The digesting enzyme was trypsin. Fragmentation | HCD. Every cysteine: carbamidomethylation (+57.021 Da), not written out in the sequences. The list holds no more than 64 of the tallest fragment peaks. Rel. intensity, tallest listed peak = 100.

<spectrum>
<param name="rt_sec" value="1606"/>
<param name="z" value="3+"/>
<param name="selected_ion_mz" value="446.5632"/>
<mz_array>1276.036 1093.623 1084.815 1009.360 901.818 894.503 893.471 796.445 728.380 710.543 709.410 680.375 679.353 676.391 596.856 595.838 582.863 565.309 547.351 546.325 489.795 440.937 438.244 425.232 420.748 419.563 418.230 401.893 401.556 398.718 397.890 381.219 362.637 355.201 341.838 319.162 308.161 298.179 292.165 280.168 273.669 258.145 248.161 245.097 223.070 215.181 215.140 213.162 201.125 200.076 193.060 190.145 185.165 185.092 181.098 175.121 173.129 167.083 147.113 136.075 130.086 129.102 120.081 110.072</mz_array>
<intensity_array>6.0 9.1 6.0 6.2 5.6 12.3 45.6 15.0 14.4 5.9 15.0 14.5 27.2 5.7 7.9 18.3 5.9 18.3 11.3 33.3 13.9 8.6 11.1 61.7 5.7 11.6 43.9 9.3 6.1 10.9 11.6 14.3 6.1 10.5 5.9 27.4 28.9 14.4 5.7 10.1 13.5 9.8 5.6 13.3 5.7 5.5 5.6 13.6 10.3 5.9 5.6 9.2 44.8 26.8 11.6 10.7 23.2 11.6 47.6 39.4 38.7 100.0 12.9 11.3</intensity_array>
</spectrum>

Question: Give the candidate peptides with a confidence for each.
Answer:
1. M(+15.99)PSLPSYKVGDK 0.99

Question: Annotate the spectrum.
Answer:
147.113,y1
319.162,y3
418.230,y4
546.325,y5
273.669,y5^2
355.201,y6^2
398.718,y7^2
893.471,y8
245.097,b2
129.102,y1-18
130.086,y1-17
181.098,b2-64
425.232,parent-64^3
280.168,PSL-18 internal
298.179,PSL internal
136.075,immonium Y

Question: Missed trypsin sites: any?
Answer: 1, located after K8.

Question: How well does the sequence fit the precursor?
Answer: The error is -1.4 ppm, given a calculated m/z of 446.5638.

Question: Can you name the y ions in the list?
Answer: y1, y3, y4, y5, y6, y7 and y8.

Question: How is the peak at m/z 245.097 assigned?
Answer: You are looking at b2 at m/z 245.097, which corresponds to the first 2 residues (MP), charge 1+.